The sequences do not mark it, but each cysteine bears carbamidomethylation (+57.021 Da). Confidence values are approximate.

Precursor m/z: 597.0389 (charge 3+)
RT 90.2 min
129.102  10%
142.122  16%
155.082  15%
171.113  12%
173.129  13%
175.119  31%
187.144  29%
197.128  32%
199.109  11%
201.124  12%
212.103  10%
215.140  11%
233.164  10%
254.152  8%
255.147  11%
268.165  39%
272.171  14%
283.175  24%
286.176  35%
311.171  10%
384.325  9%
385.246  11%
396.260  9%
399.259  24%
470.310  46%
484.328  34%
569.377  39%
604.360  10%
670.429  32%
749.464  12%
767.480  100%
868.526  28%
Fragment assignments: 175.119 y1; 272.171 y2; 470.310 y4; 569.377 y5; 670.429 y6; 767.480 y7; 868.526 y8; 215.140 b2; 286.176 b3; 399.259 b4; 255.147 y2-NH3; 749.464 y7-H2O; 197.128 b2-H2O; 268.165 b3-H2O; 187.144 a2; 155.082 int GP; 171.113 int IG; 173.129 int VT-CO; 199.109 int TP; 201.124 int VT; 212.103 int GPG; 254.152 int PGV; 311.171 int GPGV; 385.246 int TALV
Ranking:
1. LTALVIGPGVTPTVVVPR, moderate, 75%
2. LTALVLGPGVTPTVVVPR, very low, 25%
Observed mass: 1788.095 Da

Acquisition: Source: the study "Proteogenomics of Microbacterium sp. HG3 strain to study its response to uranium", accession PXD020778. Sample organism: Microbacterium sp. Experimental condition: strain: HG3. Protein cleavage by trypsin. These spectra were measured on Q Exactive HF.